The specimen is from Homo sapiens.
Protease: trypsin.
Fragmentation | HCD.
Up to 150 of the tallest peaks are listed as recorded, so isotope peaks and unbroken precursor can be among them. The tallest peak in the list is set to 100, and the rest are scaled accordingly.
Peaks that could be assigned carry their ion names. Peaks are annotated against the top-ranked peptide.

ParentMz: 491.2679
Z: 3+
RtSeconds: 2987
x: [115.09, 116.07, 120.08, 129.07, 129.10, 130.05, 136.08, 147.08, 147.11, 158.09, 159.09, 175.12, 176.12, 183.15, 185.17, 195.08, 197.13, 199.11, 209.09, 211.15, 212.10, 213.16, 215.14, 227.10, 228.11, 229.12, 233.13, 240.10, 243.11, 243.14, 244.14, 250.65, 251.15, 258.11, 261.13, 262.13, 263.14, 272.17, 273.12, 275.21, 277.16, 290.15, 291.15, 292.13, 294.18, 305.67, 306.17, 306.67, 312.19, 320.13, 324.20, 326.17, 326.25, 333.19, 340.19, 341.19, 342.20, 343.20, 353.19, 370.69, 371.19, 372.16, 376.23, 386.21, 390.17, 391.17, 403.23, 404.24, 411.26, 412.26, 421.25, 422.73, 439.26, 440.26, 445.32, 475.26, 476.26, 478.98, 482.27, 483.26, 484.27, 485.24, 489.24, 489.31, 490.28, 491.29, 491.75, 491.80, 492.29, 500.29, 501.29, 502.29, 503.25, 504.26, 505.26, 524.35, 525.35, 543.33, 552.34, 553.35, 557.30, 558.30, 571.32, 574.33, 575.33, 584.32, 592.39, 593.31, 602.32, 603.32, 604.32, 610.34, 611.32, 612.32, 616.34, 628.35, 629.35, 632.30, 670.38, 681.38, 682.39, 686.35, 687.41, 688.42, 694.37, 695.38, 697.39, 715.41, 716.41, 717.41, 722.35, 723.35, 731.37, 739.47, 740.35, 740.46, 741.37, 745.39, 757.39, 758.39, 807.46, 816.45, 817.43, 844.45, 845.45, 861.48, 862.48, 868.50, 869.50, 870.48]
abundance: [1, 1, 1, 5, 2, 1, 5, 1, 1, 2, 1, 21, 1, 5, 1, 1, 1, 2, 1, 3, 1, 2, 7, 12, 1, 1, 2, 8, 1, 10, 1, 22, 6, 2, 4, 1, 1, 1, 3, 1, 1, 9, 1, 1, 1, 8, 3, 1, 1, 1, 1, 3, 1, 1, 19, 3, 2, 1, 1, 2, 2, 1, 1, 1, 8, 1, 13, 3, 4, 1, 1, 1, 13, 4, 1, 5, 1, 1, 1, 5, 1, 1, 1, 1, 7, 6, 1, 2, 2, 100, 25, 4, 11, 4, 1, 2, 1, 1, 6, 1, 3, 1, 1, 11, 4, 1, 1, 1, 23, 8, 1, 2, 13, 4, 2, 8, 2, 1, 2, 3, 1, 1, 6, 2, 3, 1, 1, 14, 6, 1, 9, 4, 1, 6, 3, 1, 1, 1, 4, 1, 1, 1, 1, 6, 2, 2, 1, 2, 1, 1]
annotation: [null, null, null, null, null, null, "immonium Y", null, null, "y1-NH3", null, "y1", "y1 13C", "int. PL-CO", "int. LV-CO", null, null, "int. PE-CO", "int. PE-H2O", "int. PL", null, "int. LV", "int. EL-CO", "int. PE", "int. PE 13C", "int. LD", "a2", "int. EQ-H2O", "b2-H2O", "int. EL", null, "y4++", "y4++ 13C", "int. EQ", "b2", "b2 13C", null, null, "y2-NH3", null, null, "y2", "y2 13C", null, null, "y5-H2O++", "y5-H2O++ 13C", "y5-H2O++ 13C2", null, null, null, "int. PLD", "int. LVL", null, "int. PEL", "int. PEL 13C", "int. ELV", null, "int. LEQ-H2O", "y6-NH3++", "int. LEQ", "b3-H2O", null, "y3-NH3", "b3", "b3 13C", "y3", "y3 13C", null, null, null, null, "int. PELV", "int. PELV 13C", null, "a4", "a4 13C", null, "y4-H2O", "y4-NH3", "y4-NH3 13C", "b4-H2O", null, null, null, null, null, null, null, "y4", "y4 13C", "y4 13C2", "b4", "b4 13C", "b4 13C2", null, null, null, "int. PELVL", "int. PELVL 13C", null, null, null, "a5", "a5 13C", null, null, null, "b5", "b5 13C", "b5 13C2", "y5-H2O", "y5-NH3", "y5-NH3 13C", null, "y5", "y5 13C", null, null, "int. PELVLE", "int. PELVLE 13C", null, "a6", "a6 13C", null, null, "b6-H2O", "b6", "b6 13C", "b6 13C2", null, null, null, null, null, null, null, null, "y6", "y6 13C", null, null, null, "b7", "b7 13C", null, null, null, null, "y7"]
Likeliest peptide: YPELVLEQPLDR, high
Modifications: none; Theoretical neutral mass: 1470.7718 Da; Mass error: +6.8 ppm; Share of listed intensity explained: 83%; Bond coverage: 10 of 11; Species: Homo sapiens